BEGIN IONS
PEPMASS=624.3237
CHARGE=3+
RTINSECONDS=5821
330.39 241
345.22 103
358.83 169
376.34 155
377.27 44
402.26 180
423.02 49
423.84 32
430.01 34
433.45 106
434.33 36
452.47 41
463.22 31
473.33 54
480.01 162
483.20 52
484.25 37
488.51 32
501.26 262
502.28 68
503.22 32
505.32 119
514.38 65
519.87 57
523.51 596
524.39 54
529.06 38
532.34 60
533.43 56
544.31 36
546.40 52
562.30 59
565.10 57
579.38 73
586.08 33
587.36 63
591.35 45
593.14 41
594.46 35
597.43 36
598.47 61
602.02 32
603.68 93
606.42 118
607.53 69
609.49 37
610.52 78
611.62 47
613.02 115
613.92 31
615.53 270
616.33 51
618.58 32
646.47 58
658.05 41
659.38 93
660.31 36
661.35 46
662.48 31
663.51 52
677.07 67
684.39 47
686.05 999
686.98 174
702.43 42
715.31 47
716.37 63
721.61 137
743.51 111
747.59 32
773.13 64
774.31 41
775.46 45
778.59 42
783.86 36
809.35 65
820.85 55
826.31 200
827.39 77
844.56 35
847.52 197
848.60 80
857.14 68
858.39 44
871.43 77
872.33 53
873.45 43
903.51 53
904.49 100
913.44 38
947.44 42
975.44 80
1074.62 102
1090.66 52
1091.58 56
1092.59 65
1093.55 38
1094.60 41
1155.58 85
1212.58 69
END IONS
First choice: VDTNAPDLSLEGPEGK(tmt)
Posterior probability: 0.99
Modified residues: a TMT 6/10/11-plex tag on K16
Calculated monoisotopic mass: 1869.9523 Da
Explained intensity: 45%
Bonds covered: 9 of 15
From protein: Neuroblast differentiation-associated protein AHNAK (AHNAK, Q09666)
Observed mass: 1869.949 Da
Stretches of unproven order: V1-N4, P6-L8, L10-E11
Annotated peaks: y4 2+ (330.39) | y5 2+ (358.83) | y1 (376.34) | y1 isotope (377.27) | a4 (402.26) | y2 (433.45) | y2 isotope (434.33) | y7 2+ (480.01) | b5-H2O (483.20) | b5 (501.26) | b5 isotope (502.28) | y8 2+ (523.51) | y3-H2O (544.31) | y3 (562.30) | y4 (659.38) | y4 isotope (660.31) | y11 2+ (686.05) | y5 (716.37) | y12 2+ (721.61) | b8 (826.31) | b9 (913.44) | b11 (1155.58) | b12 (1212.58)

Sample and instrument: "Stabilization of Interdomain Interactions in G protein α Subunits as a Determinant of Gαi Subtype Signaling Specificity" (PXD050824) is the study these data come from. The sample was prepared from Homo sapiens. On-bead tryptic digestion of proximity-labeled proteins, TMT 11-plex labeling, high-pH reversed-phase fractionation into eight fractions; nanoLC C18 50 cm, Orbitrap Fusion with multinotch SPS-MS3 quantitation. Proteolysis: trypsin. MS2 spectra: CID, acquired on Orbitrap Fusion. MS2 resolution: low (0.5 m/z tolerance).